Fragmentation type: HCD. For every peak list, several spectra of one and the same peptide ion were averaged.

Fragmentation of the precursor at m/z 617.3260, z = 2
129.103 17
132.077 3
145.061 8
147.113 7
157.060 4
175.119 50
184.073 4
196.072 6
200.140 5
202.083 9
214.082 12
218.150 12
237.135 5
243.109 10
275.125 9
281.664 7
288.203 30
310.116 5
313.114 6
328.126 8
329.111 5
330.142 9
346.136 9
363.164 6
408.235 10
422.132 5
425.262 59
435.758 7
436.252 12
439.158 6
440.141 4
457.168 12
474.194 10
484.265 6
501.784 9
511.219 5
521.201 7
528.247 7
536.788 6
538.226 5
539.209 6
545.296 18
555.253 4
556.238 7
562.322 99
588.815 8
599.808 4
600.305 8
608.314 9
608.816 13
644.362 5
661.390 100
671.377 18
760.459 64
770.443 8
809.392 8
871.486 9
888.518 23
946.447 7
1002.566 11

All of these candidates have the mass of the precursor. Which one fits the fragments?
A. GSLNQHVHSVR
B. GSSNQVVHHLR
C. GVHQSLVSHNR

(B)
b and y ions matched to peaks: 4 for A, 16 for B and 2 for C.

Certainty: 0.99
Explained peaks:
145.061: b2
175.119: y1
184.073: internal-SN-H2O
202.083: internal-SN
214.082: b3-H2O
237.135: internal-VH
243.109: internal-NQ
275.125: internal-HH
288.203: y2
328.126: b4-H2O
329.111: b4-NH3
330.142: internal-SNQ
346.136: b4
408.235: y3-NH3
425.262: y3
436.252: y7-NH3 2+
457.168: b5-NH3
474.194: b5
501.784: y8 2+
536.788: y9-NH3 2+
545.296: y9 2+
555.253: b6-H2O
556.238: b6-NH3
562.322: y4
588.815: y10 2+
608.816: parent-NH3 2+
644.362: y5-NH3
661.390: y5
760.459: y6
809.392: b8
871.486: y7-NH3
888.518: y7
946.447: b9
1002.566: y8